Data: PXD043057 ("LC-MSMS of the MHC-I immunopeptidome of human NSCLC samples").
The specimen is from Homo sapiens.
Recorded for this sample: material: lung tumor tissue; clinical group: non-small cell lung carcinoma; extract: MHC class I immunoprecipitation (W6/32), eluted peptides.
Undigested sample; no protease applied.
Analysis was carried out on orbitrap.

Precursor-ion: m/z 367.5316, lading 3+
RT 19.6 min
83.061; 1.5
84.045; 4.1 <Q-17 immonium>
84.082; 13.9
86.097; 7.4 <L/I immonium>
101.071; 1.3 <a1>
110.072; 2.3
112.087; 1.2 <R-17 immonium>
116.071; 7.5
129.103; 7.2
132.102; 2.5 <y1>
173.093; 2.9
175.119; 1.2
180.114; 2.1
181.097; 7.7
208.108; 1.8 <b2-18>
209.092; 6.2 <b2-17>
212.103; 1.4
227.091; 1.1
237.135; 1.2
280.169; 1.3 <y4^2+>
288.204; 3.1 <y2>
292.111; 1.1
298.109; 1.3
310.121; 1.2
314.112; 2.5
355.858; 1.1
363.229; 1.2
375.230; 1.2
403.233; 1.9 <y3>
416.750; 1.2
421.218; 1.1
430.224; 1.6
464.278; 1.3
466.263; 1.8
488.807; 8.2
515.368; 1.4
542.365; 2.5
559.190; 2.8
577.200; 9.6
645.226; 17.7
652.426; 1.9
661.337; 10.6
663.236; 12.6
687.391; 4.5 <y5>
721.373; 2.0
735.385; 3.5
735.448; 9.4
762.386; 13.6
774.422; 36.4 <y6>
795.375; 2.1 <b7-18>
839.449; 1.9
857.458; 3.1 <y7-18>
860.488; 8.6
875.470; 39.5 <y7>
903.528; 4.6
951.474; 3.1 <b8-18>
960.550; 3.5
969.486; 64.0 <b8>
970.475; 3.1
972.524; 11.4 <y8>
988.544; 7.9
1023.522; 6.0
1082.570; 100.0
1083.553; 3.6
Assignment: QPTSQRDRL, very high, 99%
Mods: none; Calculated mass: 1099.5734 Da; Mass error: -0.4 ppm; Explained intensity: 39%; Cleavages seen: 8 of 8; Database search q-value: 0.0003; Stretches of unproven order: none